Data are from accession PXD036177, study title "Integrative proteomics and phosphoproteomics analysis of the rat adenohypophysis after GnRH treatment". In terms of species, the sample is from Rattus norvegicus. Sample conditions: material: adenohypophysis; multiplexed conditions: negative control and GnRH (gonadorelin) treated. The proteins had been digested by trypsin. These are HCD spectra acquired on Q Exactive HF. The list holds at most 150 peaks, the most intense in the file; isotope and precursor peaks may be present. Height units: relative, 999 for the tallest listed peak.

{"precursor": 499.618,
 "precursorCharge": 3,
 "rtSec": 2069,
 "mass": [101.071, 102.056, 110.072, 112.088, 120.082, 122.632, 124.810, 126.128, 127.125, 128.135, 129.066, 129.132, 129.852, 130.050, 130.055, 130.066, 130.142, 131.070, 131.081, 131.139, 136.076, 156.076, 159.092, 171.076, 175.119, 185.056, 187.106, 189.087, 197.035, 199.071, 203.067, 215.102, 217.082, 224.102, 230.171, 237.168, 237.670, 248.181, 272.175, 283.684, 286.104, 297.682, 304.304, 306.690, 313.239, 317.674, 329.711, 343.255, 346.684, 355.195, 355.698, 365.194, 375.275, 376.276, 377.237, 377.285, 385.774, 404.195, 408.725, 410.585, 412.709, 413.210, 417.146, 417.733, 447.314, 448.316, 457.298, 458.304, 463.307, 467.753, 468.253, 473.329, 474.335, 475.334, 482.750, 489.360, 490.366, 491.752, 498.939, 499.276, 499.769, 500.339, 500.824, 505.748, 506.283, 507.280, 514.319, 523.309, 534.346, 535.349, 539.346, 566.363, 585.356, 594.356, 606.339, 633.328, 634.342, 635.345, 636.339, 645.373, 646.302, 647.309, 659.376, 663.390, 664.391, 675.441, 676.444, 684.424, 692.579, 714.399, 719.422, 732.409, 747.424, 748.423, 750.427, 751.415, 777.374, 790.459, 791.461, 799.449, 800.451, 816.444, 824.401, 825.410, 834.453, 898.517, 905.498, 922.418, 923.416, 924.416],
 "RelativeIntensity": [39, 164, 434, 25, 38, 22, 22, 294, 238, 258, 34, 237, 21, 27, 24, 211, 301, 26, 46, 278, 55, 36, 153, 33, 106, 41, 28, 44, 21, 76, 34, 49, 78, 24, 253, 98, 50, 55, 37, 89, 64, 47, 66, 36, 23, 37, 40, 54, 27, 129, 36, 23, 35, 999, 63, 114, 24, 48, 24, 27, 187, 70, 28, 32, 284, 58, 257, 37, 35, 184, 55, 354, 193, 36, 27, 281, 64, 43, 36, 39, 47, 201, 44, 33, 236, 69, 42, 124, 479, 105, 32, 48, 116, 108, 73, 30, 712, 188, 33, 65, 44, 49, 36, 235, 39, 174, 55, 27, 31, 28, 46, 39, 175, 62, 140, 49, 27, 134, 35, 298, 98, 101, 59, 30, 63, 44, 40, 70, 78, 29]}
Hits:
#1 [TMT6plex]-FEQLSESAK[TMT6plex] (very high)
Formula: C61[13C]8H111N13[15N]2O21; Backbone bonds with an ion: 8 of 8
Peak identities:
  376.276 y1
  447.314 y2
  534.346 y3
  663.390 y4
  750.427 y5
  377.237 b1
  506.283 b2
  634.342 b3
  747.424 b4
  834.453 b5
  645.373 y4-H2O
  732.409 y5-H2O
  816.444 b5-H2O
  101.071 Q immonium
  102.056 E immonium
  120.082 F immonium
  230.171 intact tag
  126.128 reporter
  127.125 reporter
  128.135 reporter
  129.132 reporter
  130.142 reporter
  131.139 reporter
  448.316 y2 13C
  535.349 y3 13C
  635.345 b3 13C
  664.391 y4 13C
  748.423 b4 13C